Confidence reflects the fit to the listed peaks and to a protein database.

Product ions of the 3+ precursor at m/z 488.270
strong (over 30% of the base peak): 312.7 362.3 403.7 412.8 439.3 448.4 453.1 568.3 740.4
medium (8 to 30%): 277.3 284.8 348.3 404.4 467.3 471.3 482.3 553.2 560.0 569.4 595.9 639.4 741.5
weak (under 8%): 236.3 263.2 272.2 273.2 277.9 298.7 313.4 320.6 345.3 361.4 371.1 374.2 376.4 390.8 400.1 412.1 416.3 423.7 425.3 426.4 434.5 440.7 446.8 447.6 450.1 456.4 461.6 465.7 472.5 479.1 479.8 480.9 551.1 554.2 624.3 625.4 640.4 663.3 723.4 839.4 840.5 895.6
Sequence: (+229.16)-DAHAVTAPPGAAR [secure, 99%]
PTMs: a TMT 6/10/11-plex tag on the N-terminus
Chemical formula: C60[13C]4H104N19[15N]O19
Theoretical neutral mass: 1461.7891 Da
Bonds covered: 9 of 12
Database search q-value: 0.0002
Stretches of unproven order: G10-R13
Fragment ions: 277.3 (b3++); 284.8 (y6++); 312.7 (b4++); 345.3 (b1); 362.3 (b5++); 374.2 (y4); 403.7 (b6-H2O++); 412.8 (b6++); 416.3 (b2); 439.3 (b7-H2O++); 448.4 (b7++); 471.3 (y5); 472.5 (y5 13C); 482.3 (precursor-H2O+++); 553.2 (b3); 554.2 (b3 13C); 560.0 (y12++); 568.3 (y6); 569.4 (y6 13C); 624.3 (b4); 625.4 (b4 13C); 639.4 (y7); 640.4 (y7 13C); 723.4 (b5); 740.4 (y8); 741.5 (y8 13C); 839.4 (y9); 840.5 (y9 13C); 895.6 (b7)

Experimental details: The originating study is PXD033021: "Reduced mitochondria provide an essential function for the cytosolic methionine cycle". Sample species: Paratrimastix pyriformis. Experimental condition: material: cells; tmt channels: differential centrifugation subcellular fractions (LOPIT). Digestion was done with trypsin. Mass spectrometer: Orbitrap Fusion. Fragmentation method: CID. Fragment masses are of low resolution, good to about 0.5 m/z.